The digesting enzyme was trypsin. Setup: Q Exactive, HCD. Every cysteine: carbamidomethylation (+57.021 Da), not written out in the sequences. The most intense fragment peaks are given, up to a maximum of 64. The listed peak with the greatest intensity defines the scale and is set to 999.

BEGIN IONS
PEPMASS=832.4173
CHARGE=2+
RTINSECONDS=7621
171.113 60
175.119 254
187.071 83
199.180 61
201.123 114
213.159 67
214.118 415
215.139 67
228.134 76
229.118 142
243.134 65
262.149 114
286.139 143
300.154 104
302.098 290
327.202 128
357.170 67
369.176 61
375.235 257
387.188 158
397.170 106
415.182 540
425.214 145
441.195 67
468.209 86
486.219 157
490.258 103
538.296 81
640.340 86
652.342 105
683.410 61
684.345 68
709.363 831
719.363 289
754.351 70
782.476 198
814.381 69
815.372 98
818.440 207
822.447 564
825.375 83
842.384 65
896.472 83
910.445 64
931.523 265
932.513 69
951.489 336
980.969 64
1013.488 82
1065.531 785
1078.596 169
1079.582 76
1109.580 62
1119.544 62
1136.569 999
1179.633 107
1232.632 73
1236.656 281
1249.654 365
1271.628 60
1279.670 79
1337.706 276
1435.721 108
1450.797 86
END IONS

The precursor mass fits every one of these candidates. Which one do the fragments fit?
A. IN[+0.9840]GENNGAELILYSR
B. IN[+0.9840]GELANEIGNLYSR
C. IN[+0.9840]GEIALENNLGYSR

B, i.e. IN[+0.9840]GELANEIGNLYSR. Matched b and y ions per candidate: 9 for A, 16 for B and 11 for C.

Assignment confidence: very high
Labelled peaks: y1+ 175.119 | y2+ 262.149 | y3+ 425.214 | y4+ 538.296 | y5+ 652.342 | y6+ 709.363 | y7+ 822.447 | y8+ 951.489 | y9+ 1065.531 | y10+ 1136.569 | y11+ 1249.654 | y13+ 1435.721 | b2+ 229.118 | b3+ 286.139 | b4+ 415.182 | b8+ 842.384 | y10-NH3+ 1119.544 | y11-NH3+ 1232.632 | b4-H2O+ 397.170 | a2+ 201.123 | a4+ 387.188 | internal IG 171.113 | internal GE 187.071 | internal EL-CO 215.139 | internal NL 228.134 | internal EL 243.134 | internal GEL 300.154 | internal N[+0.9840]GE 302.098